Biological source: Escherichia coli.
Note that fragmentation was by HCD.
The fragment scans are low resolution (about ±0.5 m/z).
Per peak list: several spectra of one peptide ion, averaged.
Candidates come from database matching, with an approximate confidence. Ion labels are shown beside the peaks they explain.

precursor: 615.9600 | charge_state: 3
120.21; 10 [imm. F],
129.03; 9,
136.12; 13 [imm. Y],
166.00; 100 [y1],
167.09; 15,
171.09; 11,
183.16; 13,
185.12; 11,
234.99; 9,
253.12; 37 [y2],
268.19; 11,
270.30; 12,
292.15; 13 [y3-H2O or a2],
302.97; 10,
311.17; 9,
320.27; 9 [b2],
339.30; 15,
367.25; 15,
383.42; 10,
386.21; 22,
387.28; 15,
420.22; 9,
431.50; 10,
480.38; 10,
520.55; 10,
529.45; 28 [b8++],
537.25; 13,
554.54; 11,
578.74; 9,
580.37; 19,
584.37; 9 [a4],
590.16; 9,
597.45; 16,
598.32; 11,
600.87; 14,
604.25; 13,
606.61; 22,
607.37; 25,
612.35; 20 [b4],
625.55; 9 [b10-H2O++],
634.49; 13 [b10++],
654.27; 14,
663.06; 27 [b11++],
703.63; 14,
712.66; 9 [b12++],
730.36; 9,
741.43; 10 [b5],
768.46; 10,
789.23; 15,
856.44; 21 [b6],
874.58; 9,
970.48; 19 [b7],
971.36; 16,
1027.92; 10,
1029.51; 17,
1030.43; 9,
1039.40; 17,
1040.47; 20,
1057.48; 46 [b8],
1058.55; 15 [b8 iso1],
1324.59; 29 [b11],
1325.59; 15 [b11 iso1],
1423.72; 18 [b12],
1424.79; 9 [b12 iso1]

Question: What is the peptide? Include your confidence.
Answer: YRYEEDNSPLGVIGSF
ID confidence: almost certain, 99%

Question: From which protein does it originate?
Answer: Outer membrane protein X (ompX, P0A917), residues 51 to 66.

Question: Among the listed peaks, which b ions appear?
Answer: b2, b4, b5, b6, b7, b8, b10, b11 and b12.

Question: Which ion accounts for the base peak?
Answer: m/z 166.00, ion y1, the last residue (F), charge 1+.